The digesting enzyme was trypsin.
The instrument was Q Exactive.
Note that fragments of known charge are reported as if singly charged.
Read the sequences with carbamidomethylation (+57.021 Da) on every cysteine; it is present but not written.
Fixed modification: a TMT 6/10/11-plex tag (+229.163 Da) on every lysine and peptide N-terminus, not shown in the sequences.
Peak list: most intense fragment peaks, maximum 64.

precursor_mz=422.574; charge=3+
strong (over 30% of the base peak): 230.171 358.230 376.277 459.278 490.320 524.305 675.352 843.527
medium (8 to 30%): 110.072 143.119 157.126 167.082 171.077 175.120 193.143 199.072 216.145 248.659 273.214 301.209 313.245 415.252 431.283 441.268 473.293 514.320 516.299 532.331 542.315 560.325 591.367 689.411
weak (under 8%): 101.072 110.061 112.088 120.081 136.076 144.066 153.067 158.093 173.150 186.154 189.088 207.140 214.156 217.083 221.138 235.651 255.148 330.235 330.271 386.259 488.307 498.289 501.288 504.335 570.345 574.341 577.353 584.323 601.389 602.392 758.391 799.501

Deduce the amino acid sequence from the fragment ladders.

Charge 3+ and m/z 422.574 put the neutral mass of the precursor at 1264.700 Da.

y fragments, read from the C-terminus, starting with one water and one proton (19.018):
y1 376.277: +357.259 = K(+229.16)
y2 490.320: +114.043 = N
y3 591.367: +101.047 = T
The gap from the last y ion to the whole peptide (MH+) is 674.34, which corresponds to an unassigned stretch

b ladder (N-terminus first), start = proton (1.007):
b1 301.209: +300.202 = A with the terminal +229.16
b2 358.230: +57.021 = G
b3 459.278: +101.048 = T
b4 560.325: +101.047 = T
b5 675.352: +115.027 = D
Going from the last b ion to the whole peptide (MH+ minus water): 572.34 = an unassigned stretch

The assignment is AGTTDTNK, and calculation gives its mass as 1264.703 Da.

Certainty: 99%
What each peak is: 376.277 y1+, 490.320 y2+, 591.367 y3+, 301.209 b1+, 358.230 b2+, 459.278 b3+, 560.325 b4+, 675.352 b5+, 473.293 y2-NH3+, 574.341 y3-NH3+, 441.268 b3-H2O+, 542.315 b4-H2O+, 758.391 b6-H2O+, 273.214 a1+, 330.235 a2+, 431.283 a3+, 532.331 a4+, 189.088 TD-CO internal, 199.072 TD-H2O internal, 217.083 TD internal, 230.171 intact tag